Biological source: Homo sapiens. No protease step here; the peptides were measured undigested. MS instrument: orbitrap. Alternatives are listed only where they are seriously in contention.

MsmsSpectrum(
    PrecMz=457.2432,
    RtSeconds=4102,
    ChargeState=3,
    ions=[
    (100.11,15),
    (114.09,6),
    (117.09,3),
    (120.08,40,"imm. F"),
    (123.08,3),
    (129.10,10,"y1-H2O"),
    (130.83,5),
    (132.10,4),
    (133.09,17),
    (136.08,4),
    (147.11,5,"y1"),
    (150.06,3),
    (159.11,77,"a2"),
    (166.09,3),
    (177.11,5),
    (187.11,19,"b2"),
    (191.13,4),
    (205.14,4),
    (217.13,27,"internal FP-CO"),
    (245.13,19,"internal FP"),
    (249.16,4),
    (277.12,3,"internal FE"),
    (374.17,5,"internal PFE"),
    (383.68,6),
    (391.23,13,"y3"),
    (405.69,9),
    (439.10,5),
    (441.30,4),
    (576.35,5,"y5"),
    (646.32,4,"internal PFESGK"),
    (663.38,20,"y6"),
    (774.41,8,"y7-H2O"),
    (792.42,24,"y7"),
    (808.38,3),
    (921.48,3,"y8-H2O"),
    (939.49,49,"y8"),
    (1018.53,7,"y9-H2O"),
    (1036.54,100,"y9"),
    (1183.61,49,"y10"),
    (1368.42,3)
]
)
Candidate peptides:
- SVFPFESGKPFK | 0.99
Modified residues: none; Calculated monoisotopic mass: 1368.7078 Da; Error: -0.0 ppm; Cleavages seen: 8 of 11; Protein's organism: Homo sapiens; Precursor neutral mass: 1368.708 Da